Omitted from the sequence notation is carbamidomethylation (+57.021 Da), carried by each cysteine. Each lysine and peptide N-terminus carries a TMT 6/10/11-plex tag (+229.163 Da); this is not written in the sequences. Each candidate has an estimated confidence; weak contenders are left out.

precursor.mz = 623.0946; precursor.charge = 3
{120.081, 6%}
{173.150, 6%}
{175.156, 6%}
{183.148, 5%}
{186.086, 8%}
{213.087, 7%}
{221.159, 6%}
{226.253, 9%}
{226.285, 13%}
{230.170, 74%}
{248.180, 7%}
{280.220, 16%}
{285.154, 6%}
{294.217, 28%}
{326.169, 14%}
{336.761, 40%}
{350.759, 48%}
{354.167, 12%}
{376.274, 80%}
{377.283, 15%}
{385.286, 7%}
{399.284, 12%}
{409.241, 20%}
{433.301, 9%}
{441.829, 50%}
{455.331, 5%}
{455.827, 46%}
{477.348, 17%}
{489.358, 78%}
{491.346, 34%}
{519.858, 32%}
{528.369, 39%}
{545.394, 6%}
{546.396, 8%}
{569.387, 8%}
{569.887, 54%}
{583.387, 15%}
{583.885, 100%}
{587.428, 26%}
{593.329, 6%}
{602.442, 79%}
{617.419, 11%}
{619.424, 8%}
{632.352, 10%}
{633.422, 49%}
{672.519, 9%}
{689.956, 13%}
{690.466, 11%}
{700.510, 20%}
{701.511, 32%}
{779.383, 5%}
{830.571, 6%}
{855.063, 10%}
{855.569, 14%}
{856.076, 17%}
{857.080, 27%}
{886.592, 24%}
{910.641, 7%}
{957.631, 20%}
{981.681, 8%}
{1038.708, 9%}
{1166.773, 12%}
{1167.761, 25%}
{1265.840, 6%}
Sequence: KLPLAGQVLLK
Conf.: 0.99
Close rivals: none found
PTMs: only the fixed ones
Chemical formula: C80[13C]12H162N17[15N]3O19
Monoisotopic mass: 1866.2639 Da
Mass error: -1.0 ppm
Share of listed intensity explained: 64%
Cleavages seen: 10 of 10
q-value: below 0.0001
From protein: Insulin-like growth factor 2 mRNA-binding protein 2 (IGF2BP2, Q9Y6M1)
Position in protein: 27-37
Taxon: Homo sapiens
Neutral mass: 1866.262 Da
Residues whose order the peaks leave open: none
Annotation: 186.086 (internal GQ); 230.170 (tag ion); 285.154 (internal GQV); 294.217 (b1^2+); 350.759 (b2^2+); 376.274 (y1); 399.284 (b3^2+); 455.827 (b4^2+); 489.358 (y2); 491.346 (b5^2+); 519.858 (b6^2+); 583.885 (b7^2+); 587.428 (b1); 602.442 (y3); 617.419 (parent-NH3^3+); 633.422 (b8^2+); 672.519 (a2); 689.956 (b9^2+); 700.510 (b2); 701.511 (y4); 886.592 (y6); 910.641 (b4); 957.631 (y7); 981.681 (b5); 1038.708 (b6); 1166.773 (b7); 1167.761 (y9); 1265.840 (b8)

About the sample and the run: The biological source of the sample is Homo sapiens. Recorded for this sample: strain: SaOS-2; material: osteosarcoma cells; tmt mix: MST4 overexpression and empty vector control, three replicates each. Protease for the digest: trypsin. The instrument in this experiment was Orbitrap Fusion; ions were fragmented by HCD.